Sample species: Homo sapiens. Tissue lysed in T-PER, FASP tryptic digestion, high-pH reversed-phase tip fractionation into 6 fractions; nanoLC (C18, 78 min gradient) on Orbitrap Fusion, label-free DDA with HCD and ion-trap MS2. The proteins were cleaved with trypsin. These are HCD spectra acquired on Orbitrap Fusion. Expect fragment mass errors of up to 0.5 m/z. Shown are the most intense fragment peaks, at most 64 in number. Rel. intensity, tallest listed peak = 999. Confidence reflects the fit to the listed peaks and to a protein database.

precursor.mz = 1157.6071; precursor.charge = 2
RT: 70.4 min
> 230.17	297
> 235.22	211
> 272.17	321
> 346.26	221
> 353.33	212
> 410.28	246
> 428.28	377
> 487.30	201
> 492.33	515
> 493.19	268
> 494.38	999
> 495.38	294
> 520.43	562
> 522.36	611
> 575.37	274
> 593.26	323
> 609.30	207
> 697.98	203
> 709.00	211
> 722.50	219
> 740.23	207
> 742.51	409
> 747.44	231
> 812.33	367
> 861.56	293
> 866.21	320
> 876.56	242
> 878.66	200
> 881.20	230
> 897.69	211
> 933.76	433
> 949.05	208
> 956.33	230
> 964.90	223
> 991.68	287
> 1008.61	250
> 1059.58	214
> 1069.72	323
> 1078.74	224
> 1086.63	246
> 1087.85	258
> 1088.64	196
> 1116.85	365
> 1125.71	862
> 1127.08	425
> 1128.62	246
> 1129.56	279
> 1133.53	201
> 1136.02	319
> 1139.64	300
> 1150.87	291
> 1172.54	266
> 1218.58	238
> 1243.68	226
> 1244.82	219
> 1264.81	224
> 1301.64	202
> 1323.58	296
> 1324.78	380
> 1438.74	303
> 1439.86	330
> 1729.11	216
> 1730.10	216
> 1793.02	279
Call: GITLHPELFSIDN(deam)GLLTPTM(ox)K - 0.65
Peak identities:
- b3, 272.17
- y4, 492.33
- a5, 494.38
- b5, 522.36
- y5-18, 575.37
- y5, 593.26
- b8, 861.56
- y8, 876.56
- y9, 991.68
- b9, 1008.61
- b12, 1323.58
- b13, 1438.74
- b13 M+1, 1439.86
- y16, 1793.02